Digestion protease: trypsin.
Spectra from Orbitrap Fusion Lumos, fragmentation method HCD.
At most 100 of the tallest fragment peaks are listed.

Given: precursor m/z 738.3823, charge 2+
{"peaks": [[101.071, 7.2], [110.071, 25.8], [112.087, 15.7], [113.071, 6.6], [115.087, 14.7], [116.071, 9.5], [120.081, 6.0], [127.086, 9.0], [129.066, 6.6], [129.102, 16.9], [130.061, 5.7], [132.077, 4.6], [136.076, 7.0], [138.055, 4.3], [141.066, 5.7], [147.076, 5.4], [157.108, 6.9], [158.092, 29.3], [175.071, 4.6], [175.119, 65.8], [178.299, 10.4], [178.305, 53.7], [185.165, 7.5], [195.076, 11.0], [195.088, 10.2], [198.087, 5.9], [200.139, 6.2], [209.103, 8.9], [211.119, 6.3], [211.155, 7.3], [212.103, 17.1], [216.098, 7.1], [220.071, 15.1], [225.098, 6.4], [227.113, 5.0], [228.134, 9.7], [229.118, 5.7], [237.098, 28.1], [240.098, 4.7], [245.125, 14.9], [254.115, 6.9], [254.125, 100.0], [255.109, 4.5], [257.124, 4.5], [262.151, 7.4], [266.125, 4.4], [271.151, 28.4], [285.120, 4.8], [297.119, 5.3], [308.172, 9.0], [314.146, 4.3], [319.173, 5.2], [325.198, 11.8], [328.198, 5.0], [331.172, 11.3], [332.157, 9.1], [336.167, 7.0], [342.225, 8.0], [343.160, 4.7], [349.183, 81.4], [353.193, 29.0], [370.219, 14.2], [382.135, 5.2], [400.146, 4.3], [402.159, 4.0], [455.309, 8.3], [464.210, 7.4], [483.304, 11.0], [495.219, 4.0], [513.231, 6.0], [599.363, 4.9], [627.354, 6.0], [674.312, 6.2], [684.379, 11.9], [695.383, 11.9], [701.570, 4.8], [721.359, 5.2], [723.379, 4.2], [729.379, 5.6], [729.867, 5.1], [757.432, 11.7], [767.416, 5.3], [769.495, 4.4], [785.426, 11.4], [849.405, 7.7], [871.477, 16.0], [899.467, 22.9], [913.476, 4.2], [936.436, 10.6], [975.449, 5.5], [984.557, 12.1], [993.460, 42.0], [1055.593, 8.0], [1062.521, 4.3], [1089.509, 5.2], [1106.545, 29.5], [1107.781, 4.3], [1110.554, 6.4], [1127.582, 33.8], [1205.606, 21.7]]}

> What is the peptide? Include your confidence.
NRVIGSGTNLDSSR (confidence 99%)

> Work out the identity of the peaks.
b2-NH3 = 254.125, y3 = 349.183, y1 = 175.119, y10 = 993.460, b11 = 1127.582, y11 = 1106.545, y1-NH3 = 158.092, b3-NH3 = 353.193, b2 = 271.151, b9 = 899.467, y12 = 1205.606, a9 = 871.477, immonium R-NH3 = 112.087, y2-NH3 = 245.125, b3 = 370.219, b7 = 684.379, a8 = 757.432, b8 = 785.426, y3-H2O = 331.172, b4 = 483.304, y9 = 936.436, int(NL) = 228.134, y3-NH3 = 332.157, a4 = 455.309, a3 = 342.225, y8 = 849.405, y2 = 262.151, y4 = 464.210, int(TN) = 216.098, y1-H2O = 157.108, b11-NH3 = 1110.554, y6-NH3 = 674.312, int(NL-CO) = 200.139, b6 = 627.354, int(TN-H2O) = 198.087, int(LD) = 229.118, precursor-H2O^2+ = 729.379, y10-H2O = 975.449, int(SS-CO) = 147.076, b8-H2O = 767.416, y11-NH3 = 1089.509, precursor-NH3^2+ = 729.867, a6 = 599.363, int(NLD) = 343.160, int(SS) = 175.071

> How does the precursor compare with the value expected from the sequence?
The mass error is +0.8 ppm, as the calculated m/z is 738.3817.

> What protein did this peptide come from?
L-lactate dehydrogenase (O3P69_000461, A0AAW0UXI5), residues 207 to 220 (not unique: other genes encoding it, 1).

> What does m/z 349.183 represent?
Ion y3 is the peak at m/z 349.183: the last 3 residues (SSR), charge 1+.

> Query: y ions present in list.
y1, y2, y3, y4, y8, y9, y10, y11 and y12.